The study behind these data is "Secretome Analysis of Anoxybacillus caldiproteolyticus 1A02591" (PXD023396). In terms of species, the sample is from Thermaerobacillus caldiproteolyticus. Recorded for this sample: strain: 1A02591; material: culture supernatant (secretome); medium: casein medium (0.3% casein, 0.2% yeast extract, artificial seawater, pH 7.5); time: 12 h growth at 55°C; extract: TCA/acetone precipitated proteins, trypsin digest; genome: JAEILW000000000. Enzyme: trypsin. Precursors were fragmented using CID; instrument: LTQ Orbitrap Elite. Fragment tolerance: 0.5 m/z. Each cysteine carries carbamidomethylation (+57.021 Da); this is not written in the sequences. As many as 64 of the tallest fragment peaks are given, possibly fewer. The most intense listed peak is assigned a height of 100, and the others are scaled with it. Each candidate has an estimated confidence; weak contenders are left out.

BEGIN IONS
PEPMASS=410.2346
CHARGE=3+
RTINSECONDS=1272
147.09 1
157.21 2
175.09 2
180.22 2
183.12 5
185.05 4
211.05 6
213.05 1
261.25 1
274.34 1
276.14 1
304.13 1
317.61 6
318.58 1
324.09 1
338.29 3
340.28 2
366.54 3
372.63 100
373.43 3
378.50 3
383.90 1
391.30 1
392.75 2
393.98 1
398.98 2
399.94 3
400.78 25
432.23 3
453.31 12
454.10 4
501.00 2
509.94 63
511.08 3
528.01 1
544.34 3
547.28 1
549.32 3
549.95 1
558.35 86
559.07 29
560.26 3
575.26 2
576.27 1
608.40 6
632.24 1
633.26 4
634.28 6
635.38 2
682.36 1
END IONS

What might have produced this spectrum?
  LPITEKDKER: 99%

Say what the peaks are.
[(432.23, "y3"), (338.29, "y5^2"), (453.31, "y7^2"), (509.94, "y8^2"), (558.35, "y9^2"), (372.63, "y9^3"), (211.05, "b2"), (183.12, "a2")]

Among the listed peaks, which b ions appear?
b2.

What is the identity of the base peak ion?
Ion: y9^3. m/z: 372.63. Corresponds to the last 9 residues (PITEKDKER), charge 3+.

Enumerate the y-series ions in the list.
y3, y5, y7, y8 and y9.